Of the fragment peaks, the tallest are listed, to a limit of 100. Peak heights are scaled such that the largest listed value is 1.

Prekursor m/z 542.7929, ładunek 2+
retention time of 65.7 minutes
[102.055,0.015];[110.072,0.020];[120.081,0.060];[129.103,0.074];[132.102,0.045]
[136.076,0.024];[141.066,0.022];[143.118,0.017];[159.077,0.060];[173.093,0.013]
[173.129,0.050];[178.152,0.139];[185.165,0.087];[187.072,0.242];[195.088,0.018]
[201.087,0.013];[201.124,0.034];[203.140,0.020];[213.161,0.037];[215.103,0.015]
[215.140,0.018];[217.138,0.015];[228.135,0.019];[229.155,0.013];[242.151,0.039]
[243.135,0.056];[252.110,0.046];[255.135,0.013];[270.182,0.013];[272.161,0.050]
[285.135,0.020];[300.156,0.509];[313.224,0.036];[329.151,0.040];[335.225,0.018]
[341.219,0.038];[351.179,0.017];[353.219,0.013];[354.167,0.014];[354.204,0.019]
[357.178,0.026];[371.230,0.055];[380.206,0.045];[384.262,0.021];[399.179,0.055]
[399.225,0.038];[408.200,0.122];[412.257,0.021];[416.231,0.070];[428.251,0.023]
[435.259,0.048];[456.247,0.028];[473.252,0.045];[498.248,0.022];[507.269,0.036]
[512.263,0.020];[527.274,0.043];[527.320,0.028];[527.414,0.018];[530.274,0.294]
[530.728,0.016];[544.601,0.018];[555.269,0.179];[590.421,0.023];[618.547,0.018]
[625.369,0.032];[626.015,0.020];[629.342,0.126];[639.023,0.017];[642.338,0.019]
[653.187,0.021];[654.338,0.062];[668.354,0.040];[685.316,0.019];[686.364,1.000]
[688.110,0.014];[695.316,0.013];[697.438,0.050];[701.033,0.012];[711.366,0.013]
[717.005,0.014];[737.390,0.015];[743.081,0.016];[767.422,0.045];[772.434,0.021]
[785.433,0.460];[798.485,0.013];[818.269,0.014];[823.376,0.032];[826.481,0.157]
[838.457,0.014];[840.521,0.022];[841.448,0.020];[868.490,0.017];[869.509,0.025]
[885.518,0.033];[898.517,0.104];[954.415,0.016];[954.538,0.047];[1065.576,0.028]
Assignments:
m/z 132.102: y1
m/z 416.231: y3
m/z 473.252: y4
m/z 530.274: y5
m/z 629.342: y6
m/z 686.364: y7
m/z 785.433: y8
m/z 898.517: y9
m/z 187.072: b2
m/z 300.156: b3
m/z 399.225: b4
m/z 456.247: b5
m/z 159.077: a2
m/z 272.161: a3
m/z 371.230: a4
m/z 428.251: a5
m/z 185.165: int(LV-CO)
m/z 195.088: int(GH)
m/z 213.161: int(LV)
m/z 215.140: int(EL-CO)
m/z 243.135: int(EL)
m/z 252.110: int(GGH)
m/z 270.182: int(LVG)
m/z 285.135: int(HF)
m/z 351.179: int(VGGH)
m/z 399.179: int(GGHF)
m/z 102.055: immonium E
m/z 110.072: immonium H
m/z 120.081: immonium F
Proposed sequence: GELVGVGGHFL
Match probability: 99%
Close rivals: none
PTMs: none | Elemental formula: C50H77N13O14 | Calculated monoisotopic mass: 1083.5713 Da | Source protein: Solute carrier family 22 member 17 (SLC22A17, Q8WUG5) | Species: Homo sapiens

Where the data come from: The analysed material came from Homo sapiens. Recorded for this sample: strain: ECN90 beta-cell line; material: pancreatic beta cells; treatment: interferon-alpha; fraction: odd HPLC fractions pool. The peptides were analyzed without enzymatic digestion. The instrument in this experiment was Q Exactive HF.